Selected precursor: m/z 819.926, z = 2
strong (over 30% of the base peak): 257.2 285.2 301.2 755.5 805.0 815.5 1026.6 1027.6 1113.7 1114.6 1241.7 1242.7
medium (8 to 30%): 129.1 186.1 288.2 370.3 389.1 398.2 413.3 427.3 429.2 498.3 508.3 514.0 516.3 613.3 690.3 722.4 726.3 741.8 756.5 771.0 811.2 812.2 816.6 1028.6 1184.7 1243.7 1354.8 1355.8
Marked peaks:
301.2 y3 +PGK
429.2 y5 +GA
516.3 y6 +S
755.5 y9 +PAA
1026.6 y12 +PSS
514.0 y12^2+
1113.7 y13 +S
1184.7 y14 +A
1241.7 y15 +G
1354.8 y16 +I
129.1 b2 +GA
186.1 b3 +G
285.2 b4 +V
398.2 b5 +I
613.3 b8 +GAS
508.3 b7-H2O
257.2 a4
370.3 a5
427.3 a6
498.3 a7 or y6-H2O
811.2 p-H2O^2+
1027.6 y12 13C
1114.6 y13 13C
1242.7 y15 13C
1355.8 y16 13C
Assignment: GAGVIGASPSSPAASGAPGK
Confidence in the match: 99%
Modifications: none; Formula: C69H115N21O25; Theoretical neutral mass: 1637.8373 Da; Matched intensity: 73%; Stretches of unproven order: G1-A2, P9-S11, P12-A14, G16-A17, P18-K20

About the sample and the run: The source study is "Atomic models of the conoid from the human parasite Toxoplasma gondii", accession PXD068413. Material from Toxoplasma gondii was analysed. Cleavage enzyme: trypsin. For these measurements the instrument was Orbitrap Eclipse. Fragment tolerance: 0.5 m/z.